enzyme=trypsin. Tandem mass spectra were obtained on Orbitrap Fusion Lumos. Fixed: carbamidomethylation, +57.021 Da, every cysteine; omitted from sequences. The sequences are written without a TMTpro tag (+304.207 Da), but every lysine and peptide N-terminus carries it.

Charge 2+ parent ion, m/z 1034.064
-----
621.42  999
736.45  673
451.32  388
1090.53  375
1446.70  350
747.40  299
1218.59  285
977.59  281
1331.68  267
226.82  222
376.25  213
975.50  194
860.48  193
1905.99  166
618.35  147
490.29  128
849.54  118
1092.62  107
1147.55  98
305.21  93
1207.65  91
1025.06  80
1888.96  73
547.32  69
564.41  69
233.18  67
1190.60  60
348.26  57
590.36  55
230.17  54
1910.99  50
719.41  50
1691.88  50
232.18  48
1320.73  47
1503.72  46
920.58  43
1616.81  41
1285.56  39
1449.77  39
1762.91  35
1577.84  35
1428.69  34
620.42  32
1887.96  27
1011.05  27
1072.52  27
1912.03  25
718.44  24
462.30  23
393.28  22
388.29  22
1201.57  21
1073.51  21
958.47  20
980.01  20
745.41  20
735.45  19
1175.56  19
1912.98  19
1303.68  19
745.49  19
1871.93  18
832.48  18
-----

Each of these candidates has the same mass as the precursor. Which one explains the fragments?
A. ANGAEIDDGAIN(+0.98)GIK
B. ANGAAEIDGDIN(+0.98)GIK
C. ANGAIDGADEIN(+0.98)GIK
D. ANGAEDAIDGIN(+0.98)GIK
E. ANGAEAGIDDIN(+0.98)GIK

Choice A (ANGAEIDDGAIN(+0.98)GIK). b and y ions matched to peaks: 27 for A, 17 for B, 17 for C, 19 for D and 19 for E.

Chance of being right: 0.99
Identified fragments: {"tag ion": 305.21, "a1": 348.26, "b1": 376.25, "y1": 451.32, "a2": 462.30, "b2": 490.29, "b3": 547.32, "y2": 564.41, "a4": 590.36, "b4": 618.35, "y3": 621.42, "y4-H2O": 718.44, "y4": 736.45, "b5": 747.40, "a6": 832.48, "y5": 849.54, "b6": 860.48, "y6": 920.58, "b7-NH3": 958.47, "b7": 975.50, "y7": 977.59, "prec-H2O^2": 1025.06, "b8-H2O": 1072.52, "b8-NH3": 1073.51, "b8": 1090.53, "y8": 1092.62, "b9": 1147.55, "a10": 1190.60, "b10-NH3": 1201.57, "y9": 1207.65, "b10": 1218.59, "a11": 1303.68, "y10": 1320.73, "b11": 1331.68, "b12-H2O": 1428.69, "b12": 1446.70, "y11": 1449.77, "b13": 1503.72, "y13": 1577.84, "b14": 1616.81, "y14": 1691.88}